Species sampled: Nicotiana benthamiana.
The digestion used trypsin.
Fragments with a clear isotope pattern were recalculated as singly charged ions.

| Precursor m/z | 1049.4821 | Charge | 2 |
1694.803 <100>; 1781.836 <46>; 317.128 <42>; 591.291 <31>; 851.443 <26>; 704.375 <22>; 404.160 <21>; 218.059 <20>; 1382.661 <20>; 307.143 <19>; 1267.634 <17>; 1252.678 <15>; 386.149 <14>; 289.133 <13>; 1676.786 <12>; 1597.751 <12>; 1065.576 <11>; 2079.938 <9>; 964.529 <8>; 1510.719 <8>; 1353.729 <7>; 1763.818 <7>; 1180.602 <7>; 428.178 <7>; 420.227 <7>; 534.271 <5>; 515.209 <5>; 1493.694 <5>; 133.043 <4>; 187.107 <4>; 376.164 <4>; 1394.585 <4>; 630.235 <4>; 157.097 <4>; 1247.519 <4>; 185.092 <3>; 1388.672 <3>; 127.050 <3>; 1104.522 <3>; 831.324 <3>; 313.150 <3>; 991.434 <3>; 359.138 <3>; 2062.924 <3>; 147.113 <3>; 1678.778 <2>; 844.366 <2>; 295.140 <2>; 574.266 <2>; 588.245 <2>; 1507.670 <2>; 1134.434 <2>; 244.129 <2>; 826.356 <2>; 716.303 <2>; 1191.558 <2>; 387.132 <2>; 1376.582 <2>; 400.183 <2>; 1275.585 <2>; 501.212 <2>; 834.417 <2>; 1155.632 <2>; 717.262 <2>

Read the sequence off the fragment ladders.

Charge 2+ and m/z 1049.4821 put the neutral mass of the precursor at 2096.950 Da.

y series, read from the C-terminus, starting from water plus a proton (19.018):
y1 147.113: +128.095 = K
y2 307.143: +160.030 = C(+57.02)
y3 420.227: +113.084 = L/I
y4 534.271: +114.044 = N
y5 591.291: +57.020 = G
y6 704.375: +113.084 = L/I
y7 851.443: +147.068 = F
y8 964.529: +113.086 = L/I
y9 1065.576: +101.047 = T
y10 1180.602: +115.026 = D
y11 1267.634: +87.032 = S
y12 1382.661: +115.027 = D
y13 1510.719: +128.058 = Q
y14 1597.751: +87.032 = S
y15 1694.803: +97.052 = P
y16 1781.836: +87.033 = S
Step from the final y ion to the whole peptide (MH+): 316.12 = a gap that may be C(+57.02) + R (this step gives no order)

b ladder from the N-terminus, baseline proton = 1.007:
b2 218.059: +217.052 = a gap that may be C(+57.02) + G (this step gives no order)
b3 317.128: +99.069 = V
b4 404.160: +87.032 = S
b5 501.212: +97.052 = P
b6 588.245: +87.033 = S
b7 716.303: +128.058 = Q
b8 831.324: +115.021 = D
b? 1134.434: +303.110 = a gap (residues unknown)
b? 1247.519: +113.085 = L/I
b? 1394.585: +147.066 = F
b? 1507.670: +113.085 = L/I

Sequence with mass gaps: {217.052}VSPSQDSDTLFLGNLC(cam)K. I and L are not distinguished.

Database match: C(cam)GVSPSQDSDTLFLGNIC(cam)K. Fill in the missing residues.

Gap 217.052 -> C(cam)G (217.052)
The peptide's calculated mass is 2096.951 Da.

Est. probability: 0.99
Assigned peaks: 133.043 [a1], 147.113 [y1], 157.097 [int(GV)], 185.092 [int(SP)], 187.107 [int(VS)], 218.059 [b2], 244.129 [int(GVS)], 289.133 [a3], 295.140 [int(PSQ-H2O)], 307.143 [y2], 313.150 [int(PSQ)], 317.128 [b3], 376.164 [a4], 386.149 [b4-H2O], 400.183 [int(SPSQ)], 404.160 [b4], 420.227 [y3], 428.178 [int(PSQD)], 501.212 [b5], 515.209 [int(PSQDS)], 534.271 [y4], 574.266 [y5-NH3], 588.245 [b6], 591.291 [y5], 630.235 [int(PSQDSD)], 704.375 [y6], 716.303 [b7], 831.324 [b8], 834.417 [y7-NH3], 851.443 [y7], 964.529 [y8], 1065.576 [y9], 1134.434 [b11], 1180.602 [y10], 1247.519 [b12], 1267.634 [y11], 1376.582 [b13-H2O], 1382.661 [y12], 1394.585 [b13], 1493.694 [y13-NH3], 1507.670 [b14], 1510.719 [y13], 1597.751 [y14], 1676.786 [y15-H2O], 1694.803 [y15], 1763.818 [y16-H2O], 1781.836 [y16]